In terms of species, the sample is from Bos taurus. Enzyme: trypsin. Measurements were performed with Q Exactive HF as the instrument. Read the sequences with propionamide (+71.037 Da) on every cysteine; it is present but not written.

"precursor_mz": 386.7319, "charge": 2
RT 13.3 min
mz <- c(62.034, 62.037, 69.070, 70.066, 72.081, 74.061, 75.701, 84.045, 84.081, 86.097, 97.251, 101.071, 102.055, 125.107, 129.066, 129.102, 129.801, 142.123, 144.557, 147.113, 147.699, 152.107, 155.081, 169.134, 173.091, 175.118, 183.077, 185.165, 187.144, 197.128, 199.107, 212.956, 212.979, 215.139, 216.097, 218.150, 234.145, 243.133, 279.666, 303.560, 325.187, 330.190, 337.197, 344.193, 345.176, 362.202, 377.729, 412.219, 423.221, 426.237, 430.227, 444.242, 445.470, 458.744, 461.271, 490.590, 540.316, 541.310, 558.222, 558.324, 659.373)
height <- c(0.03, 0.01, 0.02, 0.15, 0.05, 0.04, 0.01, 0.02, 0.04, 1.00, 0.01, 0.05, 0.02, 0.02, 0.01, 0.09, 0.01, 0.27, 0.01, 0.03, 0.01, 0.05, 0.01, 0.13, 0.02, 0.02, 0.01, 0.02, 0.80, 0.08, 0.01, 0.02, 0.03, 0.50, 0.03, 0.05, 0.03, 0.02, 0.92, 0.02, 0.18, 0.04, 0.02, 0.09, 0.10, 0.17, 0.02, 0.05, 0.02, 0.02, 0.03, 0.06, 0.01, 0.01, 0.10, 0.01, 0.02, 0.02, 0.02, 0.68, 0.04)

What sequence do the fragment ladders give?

The precursor ion at m/z 386.7319 carries charge 2+, so its neutral mass is 771.449 Da.

y series, read from the C-terminus, starting from water plus a proton (19.018):
y1 147.113: +128.095 = K
y2 234.145: +87.032 = S
y3 362.202: +128.057 = Q
y4 461.271: +99.069 = V
y5 558.324: +97.053 = P
y6 659.373: +101.049 = T
Delta mass, final y ion to intact peptide (MH+): 113.08 = L/I

This spectrum was matched to ITPVQSK, which has a computed mass of 771.449 Da. The ladders do not distinguish L from I.

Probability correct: 99%
Peak identities:
| m/z | ion |
|---|---|
| 86.097 | Imm-L/I |
| 279.666 | y5++ |
| 187.144 | a2 |
| 558.324 | y5 |
| 215.139 | b2 |
| 325.187 | internal PVQ |
| 362.202 | y3 |
| 70.066 | Imm-P |
| 461.271 | y4 |
| 345.176 | y3-NH3 |
| 129.102 | y1-H2O |
| 344.193 | y3-H2O |
| 197.128 | b2-H2O |
| 444.242 | y4-NH3 |
| 412.219 | internal PVQS |
| 72.081 | Imm-V |
| 101.071 | Imm-Q |
| 330.190 | y6++ |
| 84.081 | Imm-K-NH3 |
| 659.373 | y6 |
| 74.061 | Imm-T |
| 147.113 | y1 |
| 216.097 | internal QS |
| 234.145 | y2 |
| 540.316 | y5-H2O |
| 84.045 | Imm-Q-NH3 |
| 426.237 | internal TPVQ |
| 377.729 | prec-H2O++ |
| 199.107 | internal TP |